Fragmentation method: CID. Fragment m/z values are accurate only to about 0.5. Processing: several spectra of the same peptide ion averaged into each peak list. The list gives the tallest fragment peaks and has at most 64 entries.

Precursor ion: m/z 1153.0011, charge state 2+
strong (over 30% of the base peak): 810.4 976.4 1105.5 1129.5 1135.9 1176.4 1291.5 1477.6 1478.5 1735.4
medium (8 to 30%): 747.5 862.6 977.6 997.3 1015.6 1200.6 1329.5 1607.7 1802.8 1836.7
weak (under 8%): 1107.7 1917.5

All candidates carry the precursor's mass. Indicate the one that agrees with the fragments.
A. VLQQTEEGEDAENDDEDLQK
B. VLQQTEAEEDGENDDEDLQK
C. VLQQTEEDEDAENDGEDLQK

A
Matching b and y ions: 14 for A, 10 for B and 5 for C.

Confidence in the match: firm
Peaks accounted for:
y(13) 1477.6
y(8) 976.4
y(9) 1105.5
b(10) 1129.5
y(15) 1735.4
y(11) 1291.5
y(13) isotope 1478.5
y(10) 1176.4
b(7)-H2O 810.4
b(12) 1329.5
y(7) 862.6
y(16) 1836.7
b(11) 1200.6
y(8) isotope 977.6
b(16) 1802.8
b(9)-NH3 997.3
y(6) 747.5
b(17) 1917.5